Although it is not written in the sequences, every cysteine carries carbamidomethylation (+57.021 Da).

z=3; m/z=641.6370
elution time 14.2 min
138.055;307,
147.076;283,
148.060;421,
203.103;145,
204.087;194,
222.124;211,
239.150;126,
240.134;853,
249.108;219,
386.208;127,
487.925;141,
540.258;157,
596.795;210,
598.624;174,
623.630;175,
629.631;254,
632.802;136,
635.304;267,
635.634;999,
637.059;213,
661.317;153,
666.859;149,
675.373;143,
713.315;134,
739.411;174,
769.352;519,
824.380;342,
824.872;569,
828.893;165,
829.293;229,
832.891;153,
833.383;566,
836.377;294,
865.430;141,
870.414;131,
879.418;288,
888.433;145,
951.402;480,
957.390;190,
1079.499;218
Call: EKQTDEIKDTRNESTQ[Deamidated] (very strong, 98%)
Precursor error: +1.4 ppm
Matched intensity: 65%
Backbone bonds with an ion: 10 of 15
Protein: Alpha-S1-casein (CSN1S1, P47710)
Protein's organism: Homo sapiens
Order not shown by the fragments: T4-D5, T10-S14
Labelled peaks: y1 (148.060), b2-18 (240.134), y2 (249.108), b3 (386.208), y9^2+ (540.258), y10^2+ (596.795), y15^3+ (598.624), precursor-18^3+ (635.634), y11^2+ (661.317), b6-18 (713.315), y13^2+ (769.352), y14-18^2+ (824.380), y14-17^2+ (824.872), b14-18^2+ (828.893), y14^2+ (833.383), y7 (836.377), b15-18^2+ (879.418), b15^2+ (888.433), y8 (951.402), y9 (1079.499)

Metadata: Sample from Homo sapiens. Recorded for this sample: material: breast milk. Peptides were fragmented with HCD.